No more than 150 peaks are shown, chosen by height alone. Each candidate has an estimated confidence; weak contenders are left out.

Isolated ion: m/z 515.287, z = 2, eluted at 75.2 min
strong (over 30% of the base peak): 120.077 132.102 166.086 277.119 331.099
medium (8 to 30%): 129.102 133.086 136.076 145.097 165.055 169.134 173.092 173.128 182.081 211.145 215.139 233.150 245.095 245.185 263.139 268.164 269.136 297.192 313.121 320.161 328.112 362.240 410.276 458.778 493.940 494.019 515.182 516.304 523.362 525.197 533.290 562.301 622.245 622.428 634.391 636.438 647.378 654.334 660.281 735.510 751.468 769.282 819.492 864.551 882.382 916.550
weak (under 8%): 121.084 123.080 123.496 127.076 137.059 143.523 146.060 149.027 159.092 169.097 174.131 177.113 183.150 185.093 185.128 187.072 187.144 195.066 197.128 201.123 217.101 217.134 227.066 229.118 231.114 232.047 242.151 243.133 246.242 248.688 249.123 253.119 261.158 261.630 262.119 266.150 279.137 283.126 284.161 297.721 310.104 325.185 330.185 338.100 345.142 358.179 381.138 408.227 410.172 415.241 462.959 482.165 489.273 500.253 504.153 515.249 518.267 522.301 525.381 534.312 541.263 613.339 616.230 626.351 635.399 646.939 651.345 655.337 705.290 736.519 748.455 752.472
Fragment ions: 166.086 y1, 263.139 y2, 211.145 b2, 325.185 b3, 541.263 b5, 654.334 b6, 183.150 a2, 297.192 a3, 626.351 a6, 655.337 b6 13C
Suggested sequence: IPNSELLPF (0.80) or LPDTNLMLL (0.10)
Precursor neutral mass: 1028.559 Da
Likely interfering peptide: LPAKILVEF (2+), giving 410.276 b4, 523.362 b5, 735.510 b7, 748.455 y6, 819.492 y7, 864.551 b8, 916.550 y8

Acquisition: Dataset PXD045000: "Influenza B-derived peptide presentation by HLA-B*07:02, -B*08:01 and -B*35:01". The biological material was derived from Homo sapiens. Sample conditions: strain: C1R.B*35:01; material: B-lymphoblastoid cells; genotype: transfected with HLA-B*35:01; treatment: uninfected; extract: HLA class I peptides immunopurified with W6/32 antibody; fraction: pool 4. Was there a digestion step? No, the peptides were measured without protease treatment. Recorded on Q Exactive.